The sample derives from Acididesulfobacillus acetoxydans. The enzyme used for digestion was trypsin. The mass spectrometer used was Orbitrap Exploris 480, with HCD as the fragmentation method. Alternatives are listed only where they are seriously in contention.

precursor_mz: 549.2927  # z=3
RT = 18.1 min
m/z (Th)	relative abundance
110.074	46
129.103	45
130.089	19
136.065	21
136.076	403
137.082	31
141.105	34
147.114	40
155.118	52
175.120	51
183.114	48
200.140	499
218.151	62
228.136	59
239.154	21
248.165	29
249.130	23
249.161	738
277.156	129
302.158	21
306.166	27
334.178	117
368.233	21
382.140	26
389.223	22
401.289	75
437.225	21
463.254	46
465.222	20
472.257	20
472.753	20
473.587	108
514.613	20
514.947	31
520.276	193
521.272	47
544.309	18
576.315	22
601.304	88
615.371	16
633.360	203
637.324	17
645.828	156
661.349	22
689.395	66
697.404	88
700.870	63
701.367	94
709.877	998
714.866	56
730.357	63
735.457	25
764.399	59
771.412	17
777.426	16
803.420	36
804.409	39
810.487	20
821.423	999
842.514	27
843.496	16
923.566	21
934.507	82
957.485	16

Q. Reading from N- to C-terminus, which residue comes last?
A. K (lysine).

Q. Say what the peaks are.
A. 129.103 is y1-H2O; 130.089 is y1-NH3; 147.114 is y1; 200.140 is a2; 218.151 is y2; 228.136 is b2; 472.257 is b4; 473.587 is y12 3+; 576.315 is y5; 661.349 is y11 2+; 689.395 is y6; 700.870 is y12-H2O 2+; 701.367 is y12-NH3 2+; 709.877 is y12 2+; 714.866 is b12 2+; 730.357 is internal PFRDVD; 957.485 is b8

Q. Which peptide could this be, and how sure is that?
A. NIPFRDVDISRDAK, 0.90
Likely interfering peptide: YIGMLGSQTK (2+), giving 277.156 is b2; 334.178 is b3; 463.254 is y4; 465.222 is b4; 520.276 is y5; 633.360 is y6; 764.399 is y7; 821.423 is y8; 934.507 is y9